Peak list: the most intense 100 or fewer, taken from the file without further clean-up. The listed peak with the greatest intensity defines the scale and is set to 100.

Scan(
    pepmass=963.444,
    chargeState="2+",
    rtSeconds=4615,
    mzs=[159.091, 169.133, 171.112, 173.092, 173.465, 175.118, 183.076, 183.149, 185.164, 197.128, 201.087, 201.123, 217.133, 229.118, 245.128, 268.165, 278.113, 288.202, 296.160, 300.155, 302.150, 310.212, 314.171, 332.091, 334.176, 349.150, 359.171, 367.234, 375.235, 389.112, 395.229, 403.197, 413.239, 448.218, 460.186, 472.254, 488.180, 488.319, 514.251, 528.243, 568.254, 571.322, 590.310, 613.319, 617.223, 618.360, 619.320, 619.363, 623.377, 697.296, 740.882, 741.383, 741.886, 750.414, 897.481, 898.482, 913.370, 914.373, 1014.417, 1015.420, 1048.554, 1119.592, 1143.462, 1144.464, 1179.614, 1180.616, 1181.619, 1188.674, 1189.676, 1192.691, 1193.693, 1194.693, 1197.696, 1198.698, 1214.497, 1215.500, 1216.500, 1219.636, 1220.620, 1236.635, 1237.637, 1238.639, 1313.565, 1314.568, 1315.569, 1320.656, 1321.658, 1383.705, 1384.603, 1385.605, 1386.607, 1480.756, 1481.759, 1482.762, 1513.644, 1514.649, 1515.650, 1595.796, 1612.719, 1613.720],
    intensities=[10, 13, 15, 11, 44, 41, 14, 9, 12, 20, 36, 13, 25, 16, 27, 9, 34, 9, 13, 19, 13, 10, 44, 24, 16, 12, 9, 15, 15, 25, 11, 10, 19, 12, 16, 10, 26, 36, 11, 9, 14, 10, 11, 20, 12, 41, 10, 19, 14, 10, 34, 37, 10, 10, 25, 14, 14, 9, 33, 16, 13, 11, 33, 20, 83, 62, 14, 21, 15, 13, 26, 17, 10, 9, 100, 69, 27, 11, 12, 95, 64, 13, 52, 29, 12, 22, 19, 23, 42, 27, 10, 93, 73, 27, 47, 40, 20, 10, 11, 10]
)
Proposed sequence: EALVEAVAETSEEFMDR
Match confidence: 0.99
Also possible: nothing close
Molecular formula: C81H128N20O32S
Theoretical neutral mass: 1924.8724 Da
Share of listed intensity explained: 36%
Observed mass: 1924.873 Da
Stretches of unproven order: E1-A2, S11-E12, F14-D16
Matched peaks: 175.12 = y1, 568.25 = y4, 697.30 = y5, 913.37 = y7, 1014.42 = y8, 1143.46 = y9, 1214.50 = y10, 1313.57 = y11, 1384.60 = y12, 1513.64 = y13, 1612.72 = y14, 201.09 = b2, 314.17 = b3, 413.24 = b4, 613.32 = b6, 183.08 = b2-H2O, 296.16 = b3-H2O, 395.23 = b4-H2O, 173.09 = a2, 300.16 = internal VEA, 914.37 = y7 isotope, 1015.42 = y8 isotope, 1144.46 = y9 isotope, 1215.50 = y10 isotope, 1216.50 = y10 2nd isotope, 1314.57 = y11 isotope, 1315.57 = y11 2nd isotope, 1385.61 = y12 isotope, 1386.61 = y12 2nd isotope, 1514.65 = y13 isotope, 1515.65 = y13 2nd isotope, 1613.72 = y14 isotope

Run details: Protease for the digest: trypsin. Fragmentation was carried out by HCD, with Orbitrap Fusion as the instrument.